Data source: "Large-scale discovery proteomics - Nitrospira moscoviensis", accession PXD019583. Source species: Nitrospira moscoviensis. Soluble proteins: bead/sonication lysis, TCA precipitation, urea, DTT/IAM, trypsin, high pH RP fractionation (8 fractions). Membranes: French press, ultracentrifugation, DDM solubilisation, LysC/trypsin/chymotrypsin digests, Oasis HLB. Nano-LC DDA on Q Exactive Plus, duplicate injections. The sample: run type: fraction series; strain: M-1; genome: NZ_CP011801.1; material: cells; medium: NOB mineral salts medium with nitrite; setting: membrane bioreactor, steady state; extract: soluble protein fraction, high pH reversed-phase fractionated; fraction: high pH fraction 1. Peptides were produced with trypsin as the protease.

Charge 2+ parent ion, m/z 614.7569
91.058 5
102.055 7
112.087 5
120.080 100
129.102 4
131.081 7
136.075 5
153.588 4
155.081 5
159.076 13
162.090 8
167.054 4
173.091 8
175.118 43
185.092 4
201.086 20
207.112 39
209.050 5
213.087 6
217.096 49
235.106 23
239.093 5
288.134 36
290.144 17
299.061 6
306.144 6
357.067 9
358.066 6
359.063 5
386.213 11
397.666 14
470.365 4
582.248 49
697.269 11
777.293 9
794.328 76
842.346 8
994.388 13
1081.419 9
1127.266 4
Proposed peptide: FSAEPDYEDR
ID confidence: firm, 99%
Theoretical neutral mass: 1227.5044 Da | Mass error: -4.2 ppm | Matched intensity: 84% | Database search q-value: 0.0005 | Observed mass: 1227.499 Da
Peak identities:
91.058 5 ?
102.055 7 Imm-E
112.087 5 Imm-R-NH3
120.080 100 Imm-F
129.102 4 ?
131.081 7 int(SA-CO)
136.075 5 Imm-Y
153.588 4 ?
155.081 5 ?
159.076 13 int(SA)
162.090 8 ?
167.054 4 ?
173.091 8 int(AE-CO)
175.118 43 y1
185.092 4 int(PD-CO)
201.086 20 int(AE)
207.112 39 a2
209.050 5 ?
213.087 6 int(PD)
217.096 49 b2-H2O
235.106 23 b2
239.093 5 ?
288.134 36 b3-H2O
290.144 17 y2
299.061 6 ?
306.144 6 b3
357.067 9 ?
358.066 6 ?
359.063 5 ?
386.213 11 ?
397.666 14 y6²⁺
470.365 4 ?
582.248 49 y4
697.269 11 y5
777.293 9 y6-NH3
794.328 76 y6
842.346 8 ?
994.388 13 ?
1081.419 9 y9
1127.266 4 ?